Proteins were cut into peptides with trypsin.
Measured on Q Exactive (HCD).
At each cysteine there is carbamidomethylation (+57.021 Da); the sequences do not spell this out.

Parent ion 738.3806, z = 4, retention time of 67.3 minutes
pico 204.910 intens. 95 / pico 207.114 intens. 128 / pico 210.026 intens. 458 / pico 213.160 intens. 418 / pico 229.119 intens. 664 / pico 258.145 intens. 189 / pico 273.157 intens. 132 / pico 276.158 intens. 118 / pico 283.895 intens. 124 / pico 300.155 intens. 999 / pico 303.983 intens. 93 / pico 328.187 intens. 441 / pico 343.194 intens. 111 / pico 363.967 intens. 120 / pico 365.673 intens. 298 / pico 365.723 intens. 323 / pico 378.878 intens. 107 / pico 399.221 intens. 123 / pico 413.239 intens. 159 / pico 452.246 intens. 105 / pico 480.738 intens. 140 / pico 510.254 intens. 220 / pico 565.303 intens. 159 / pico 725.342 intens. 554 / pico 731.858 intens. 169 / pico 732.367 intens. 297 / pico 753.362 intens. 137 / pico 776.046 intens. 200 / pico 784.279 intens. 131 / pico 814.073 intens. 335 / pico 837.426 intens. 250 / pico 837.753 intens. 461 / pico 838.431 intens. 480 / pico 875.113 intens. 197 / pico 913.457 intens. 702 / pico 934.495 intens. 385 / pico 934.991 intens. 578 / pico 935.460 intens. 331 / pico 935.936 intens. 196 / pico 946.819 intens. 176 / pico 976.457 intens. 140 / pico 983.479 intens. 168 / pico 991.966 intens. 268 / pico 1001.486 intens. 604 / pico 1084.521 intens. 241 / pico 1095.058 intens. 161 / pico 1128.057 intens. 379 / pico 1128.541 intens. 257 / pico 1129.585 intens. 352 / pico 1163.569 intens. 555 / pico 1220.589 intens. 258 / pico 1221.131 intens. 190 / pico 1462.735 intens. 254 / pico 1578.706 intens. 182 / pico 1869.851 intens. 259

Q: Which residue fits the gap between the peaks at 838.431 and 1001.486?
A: A residue mass of 163.063, that of tyrosine (Y), matches the observed gap of 163.055.

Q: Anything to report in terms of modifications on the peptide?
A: No modifications to list.

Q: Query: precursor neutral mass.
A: Subtract 1.00728 from the m/z and multiply the result by 4: 2949.493 Da.

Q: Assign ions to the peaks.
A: 276.158 = y2, 510.254 = y4, 725.342 = y6, 838.431 = y7, 1001.486 = y8, 1129.585 = y9, 565.303 = y9++, 1462.735 = y12, 731.858 = y12++, 1869.851 = y15, 991.966 = y16++, 1084.521 = y18++, 1128.057 = y19++, 1163.569 = y20++, 776.046 = y20+++, 837.426 = y22+++, 875.113 = y23+++, 913.457 = y24+++, 213.160 = b2, 328.187 = b3, 1221.131 = b22++, 935.460 = b25+++, 258.145 = y2-H2O, 983.479 = y8-H2O, 229.119 = internal-DL, 273.157 = internal-SGK, 300.155 = internal-DLA, 399.221 = internal-VDLA, 413.239 = internal-DLAL, 837.753 = y22+++ M+1

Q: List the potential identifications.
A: LVDLALASGKIYEDEGFKYISQSFEK
Certainty: 99%
Lower-ranked matches: none in contention

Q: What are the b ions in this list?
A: b2, b3, b22 and b25.

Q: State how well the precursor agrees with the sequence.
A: Calculated m/z: 738.3826; error: -2.7 ppm.

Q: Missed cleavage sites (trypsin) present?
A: 2 (after K10 and K18).